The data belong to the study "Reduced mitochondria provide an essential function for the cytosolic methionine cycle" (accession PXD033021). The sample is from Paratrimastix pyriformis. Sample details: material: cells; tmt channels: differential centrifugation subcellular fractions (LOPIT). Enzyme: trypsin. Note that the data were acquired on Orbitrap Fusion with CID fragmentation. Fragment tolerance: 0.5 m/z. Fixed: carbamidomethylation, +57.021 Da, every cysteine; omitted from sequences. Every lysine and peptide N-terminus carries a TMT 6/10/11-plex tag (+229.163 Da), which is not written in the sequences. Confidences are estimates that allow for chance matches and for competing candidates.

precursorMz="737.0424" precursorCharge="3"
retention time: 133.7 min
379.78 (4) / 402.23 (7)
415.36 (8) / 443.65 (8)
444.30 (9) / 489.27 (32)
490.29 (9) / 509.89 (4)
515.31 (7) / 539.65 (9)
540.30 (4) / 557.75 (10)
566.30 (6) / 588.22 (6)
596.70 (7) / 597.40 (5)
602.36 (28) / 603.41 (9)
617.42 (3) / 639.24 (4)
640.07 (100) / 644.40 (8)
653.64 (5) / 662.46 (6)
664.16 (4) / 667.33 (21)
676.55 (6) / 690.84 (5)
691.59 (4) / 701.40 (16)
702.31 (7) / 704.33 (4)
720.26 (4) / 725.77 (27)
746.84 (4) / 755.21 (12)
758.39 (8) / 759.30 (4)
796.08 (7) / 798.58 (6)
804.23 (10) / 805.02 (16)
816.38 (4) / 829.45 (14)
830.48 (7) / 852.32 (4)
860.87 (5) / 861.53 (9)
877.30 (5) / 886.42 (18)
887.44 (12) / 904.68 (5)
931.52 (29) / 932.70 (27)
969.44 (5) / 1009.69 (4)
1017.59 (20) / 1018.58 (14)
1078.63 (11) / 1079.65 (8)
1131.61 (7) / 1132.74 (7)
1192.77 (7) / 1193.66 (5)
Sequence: TLAENAGMNFN[Deamidated]DVLSNLR (98%)
Molecular formula: C91[13C]4H154N25[15N]O32S
Monoisotopic mass: 2208.1048 Da
Precursor error: +0.3 ppm
Share of listed intensity explained: 66%
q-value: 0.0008
Taxon: Paratrimastix pyriformis
Residues the ladder does not order: T1-L2, N16-R18
Fragment matches:
379.78 (4) <none> / 402.23 (7) <y3+>
415.36 (8) <none> / 443.65 (8) <none>
444.30 (9) <b2+> / 489.27 (32) <y4+>
490.29 (9) <y4+ 13C> / 509.89 (4) <none>
515.31 (7) <b3+> / 539.65 (9) <y9++>
540.30 (4) <none> / 557.75 (10) <b9-H2O++ or b9-NH3++>
566.30 (6) <b9++> / 588.22 (6) <none>
596.70 (7) <y10++> / 597.40 (5) <none>
602.36 (28) <y5+> / 603.41 (9) <y5+ 13C>
617.42 (3) <none> / 639.24 (4) <none>
640.07 (100) <b10++> / 644.40 (8) <b4+>
653.64 (5) <none> / 662.46 (6) <y11++>
664.16 (4) <none> / 667.33 (21) <none>
676.55 (6) <none> / 690.84 (5) <y12++>
691.59 (4) <none> / 701.40 (16) <y6+>
702.31 (7) <y6+ 13C> / 704.33 (4) <none>
720.26 (4) <none> / 725.77 (27) <none>
746.84 (4) <none> / 755.21 (12) <b12++>
758.39 (8) <b5+> / 759.30 (4) <b5+ 13C>
796.08 (7) <none> / 798.58 (6) <none>
804.23 (10) <b13++> / 805.02 (16) <none>
816.38 (4) <y7+> / 829.45 (14) <b6+>
830.48 (7) <b6+ 13C> / 852.32 (4) <none>
860.87 (5) <b14++> / 861.53 (9) <none>
877.30 (5) <none> / 886.42 (18) <b7+>
887.44 (12) <b7+ 13C> / 904.68 (5) <none>
931.52 (29) <y8+> / 932.70 (27) <none>
969.44 (5) <none> / 1009.69 (4) <none>
1017.59 (20) <b8+> / 1018.58 (14) <b8+ 13C>
1078.63 (11) <y9+> / 1079.65 (8) <y9+ 13C>
1131.61 (7) <b9+> / 1132.74 (7) <none>
1192.77 (7) <none> / 1193.66 (5) <none>